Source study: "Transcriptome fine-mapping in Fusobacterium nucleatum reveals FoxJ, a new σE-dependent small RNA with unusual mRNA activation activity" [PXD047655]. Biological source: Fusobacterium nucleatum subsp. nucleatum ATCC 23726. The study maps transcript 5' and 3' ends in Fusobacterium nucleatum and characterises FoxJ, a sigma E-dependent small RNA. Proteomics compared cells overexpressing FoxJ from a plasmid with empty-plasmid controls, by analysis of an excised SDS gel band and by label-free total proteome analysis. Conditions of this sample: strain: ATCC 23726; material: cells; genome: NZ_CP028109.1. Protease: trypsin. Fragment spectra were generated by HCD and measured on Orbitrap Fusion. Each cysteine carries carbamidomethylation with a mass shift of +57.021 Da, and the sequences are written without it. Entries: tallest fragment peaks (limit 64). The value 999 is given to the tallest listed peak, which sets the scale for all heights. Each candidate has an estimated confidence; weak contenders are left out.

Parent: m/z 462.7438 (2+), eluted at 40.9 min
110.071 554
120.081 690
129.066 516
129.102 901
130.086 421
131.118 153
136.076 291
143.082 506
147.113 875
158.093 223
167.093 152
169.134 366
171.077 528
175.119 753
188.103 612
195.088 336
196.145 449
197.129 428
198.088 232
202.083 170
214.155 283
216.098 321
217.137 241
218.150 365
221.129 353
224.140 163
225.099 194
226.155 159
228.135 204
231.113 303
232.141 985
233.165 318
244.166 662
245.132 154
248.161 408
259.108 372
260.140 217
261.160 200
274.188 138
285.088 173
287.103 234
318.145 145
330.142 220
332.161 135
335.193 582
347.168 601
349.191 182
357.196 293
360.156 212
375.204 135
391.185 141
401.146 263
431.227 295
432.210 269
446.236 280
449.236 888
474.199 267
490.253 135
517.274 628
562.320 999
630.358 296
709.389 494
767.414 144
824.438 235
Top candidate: NTFINSTK (confidence 99%)
PTMs: none | Calculated monoisotopic mass: 923.4712 Da | Mass error: +1.9 ppm | Explained intensity: 35% | Cleavages seen: 6 of 7 | Protein: Methylenetetrahydrofolate--tRNA-(uracil-5-)-methyltransferase TrmFO (trmFO, Q8REM9) | Location: 313-320 | Taxon: Fusobacterium nucleatum | Order not fixed by the main ion series: N1-T2
Peak labels:
110.071 554 ?
120.081 690 F immonium
129.066 516 ?
129.102 901 y1-H2O
130.086 421 y1-NH3
131.118 153 ?
136.076 291 ?
143.082 506 ?
147.113 875 y1
158.093 223 ?
167.093 152 ?
169.134 366 ?
171.077 528 ?
175.119 753 ?
188.103 612 a2
195.088 336 ?
196.145 449 ?
197.129 428 ?
198.088 232 b2-H2O
202.083 170 ?
214.155 283 ?
216.098 321 b2
217.137 241 ?
218.150 365 ?
221.129 353 ?
224.140 163 ?
225.099 194 ?
226.155 159 ?
228.135 204 ?
231.113 303 ?
232.141 985 ?
233.165 318 ?
244.166 662 ?
245.132 154 ?
248.161 408 y2
259.108 372 ?
260.140 217 ?
261.160 200 ?
274.188 138 ?
285.088 173 ?
287.103 234 ?
318.145 145 ?
330.142 220 ?
332.161 135 ?
335.193 582 y3
347.168 601 ?
349.191 182 ?
357.196 293 ?
360.156 212 ?
375.204 135 int. FIN
391.185 141 ?
401.146 263 ?
431.227 295 y4-H2O
432.210 269 y4-NH3
446.236 280 ?
449.236 888 y4
474.199 267 ?
490.253 135 ?
517.274 628 ?
562.320 999 y5
630.358 296 ?
709.389 494 y6
767.414 144 ?
824.438 235 ?